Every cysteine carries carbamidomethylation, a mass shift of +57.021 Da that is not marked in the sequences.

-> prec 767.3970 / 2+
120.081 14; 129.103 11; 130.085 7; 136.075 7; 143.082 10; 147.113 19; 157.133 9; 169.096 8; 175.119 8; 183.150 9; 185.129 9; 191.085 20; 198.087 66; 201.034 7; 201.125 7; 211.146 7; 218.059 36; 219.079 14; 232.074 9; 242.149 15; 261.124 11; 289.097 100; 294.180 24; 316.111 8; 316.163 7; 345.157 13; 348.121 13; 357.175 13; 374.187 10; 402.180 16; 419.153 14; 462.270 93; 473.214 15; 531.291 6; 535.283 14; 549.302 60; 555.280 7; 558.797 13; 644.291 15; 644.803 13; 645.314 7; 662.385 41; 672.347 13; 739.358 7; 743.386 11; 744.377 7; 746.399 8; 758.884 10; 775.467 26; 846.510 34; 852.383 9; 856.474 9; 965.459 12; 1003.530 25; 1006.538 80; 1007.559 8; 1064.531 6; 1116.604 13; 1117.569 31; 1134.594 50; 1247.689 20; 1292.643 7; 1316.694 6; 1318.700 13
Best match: LQDLVLSELDTCK [90%]
Modifications: only the fixed ones
Molecular formula: C65H112N16O24S
Calculated mass: 1532.7756 Da
Precursor error: +2.5 ppm
Share of listed intensity explained: 9%
Bonds covered: 6 of 12
Protein: EMILIN-2 (EMILIN2, A0A3Q1LL18)
Location: 677-689
Observed mass: 1532.779 Da
Annotation:
ion	m/z
y1	147.113
y7	852.383
y8	965.459
y9	1064.531
y11	1292.643
b2	242.149
b3	357.175
y1-H2O	129.103
y1-NH3	130.085
parent-NH3 2+	758.884
Apparently also in the isolation window: GCALQCAILSPAFK (2+), giving b2 218.059, b3 289.097, y2 294.180, b4 402.180, y4 462.270, y5 549.302, y6 662.385, y7 775.467, y8 846.510, y9 1006.538, y10 1134.594, y11 1247.689

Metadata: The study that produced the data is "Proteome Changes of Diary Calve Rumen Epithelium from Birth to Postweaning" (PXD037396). The sample was prepared from Bos taurus. Experimental condition: strain: Holstein; material: rumen epithelium. For digestion, trypsin was used. MS2 spectra: HCD, acquired on Q Exactive HF.